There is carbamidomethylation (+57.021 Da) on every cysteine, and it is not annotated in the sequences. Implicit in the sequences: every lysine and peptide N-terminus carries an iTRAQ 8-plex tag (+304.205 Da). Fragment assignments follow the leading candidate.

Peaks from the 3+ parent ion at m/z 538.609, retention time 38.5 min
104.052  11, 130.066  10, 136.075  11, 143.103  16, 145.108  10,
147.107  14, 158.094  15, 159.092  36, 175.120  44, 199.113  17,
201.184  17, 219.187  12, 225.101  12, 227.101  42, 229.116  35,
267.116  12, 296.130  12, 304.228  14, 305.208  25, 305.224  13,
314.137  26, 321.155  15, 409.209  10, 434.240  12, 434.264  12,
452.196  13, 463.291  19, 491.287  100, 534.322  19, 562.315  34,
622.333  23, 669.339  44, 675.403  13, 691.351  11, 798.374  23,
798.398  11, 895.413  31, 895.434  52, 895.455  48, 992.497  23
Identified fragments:
- 104.052: M immonium
- 136.075: Y immonium
- 158.094: y1-NH3
- 159.092: W immonium
- 175.120: y1
- 227.101: int. PE
- 314.137: int. PES
- 321.155: y2-NH3
- 452.196: y3-NH3
- 463.291: a1
- 491.287: b1
- 622.333: b2
- 669.339: y5
- 798.374: y6
- 895.434: y7
- 992.497: y8
Likeliest peptide: WMPPESIMYR
Probability correct: 99%
Mods: only the fixed ones
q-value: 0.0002
Precursor neutral mass: 1612.805 Da
Stretches of unproven order: S6-Y9

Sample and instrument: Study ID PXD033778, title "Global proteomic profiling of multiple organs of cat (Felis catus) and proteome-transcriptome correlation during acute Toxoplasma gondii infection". Sample from Felis catus. Experimental condition: time: 7 days post-infection. The digest was prepared with trypsin. Mass spectrometer used: TripleTOF 5600.